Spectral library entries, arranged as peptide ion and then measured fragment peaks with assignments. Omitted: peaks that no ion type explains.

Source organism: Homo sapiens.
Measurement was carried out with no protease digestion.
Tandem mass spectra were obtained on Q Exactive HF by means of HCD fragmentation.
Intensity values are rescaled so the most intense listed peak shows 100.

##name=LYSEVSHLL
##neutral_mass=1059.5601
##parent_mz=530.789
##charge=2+
MZ;Int.;assignment
86.0972;59;immonium L/I
110.0726;8;immonium H
136.0763;100;immonium Y
217.0846;3;internal SE
225.0997;6;internal SH
245.1868;2;y2
249.1608;82;a2
251.1523;5;internal HL
277.1564;14;b2
324.1685;3;internal VSH
338.1859;5;internal SHL
364.1870;2;b3
382.2480;10;y3
469.2802;6;y4
568.3470;4;y5
697.3875;2;y6
784.4103;13;y7
Reliability: 0.99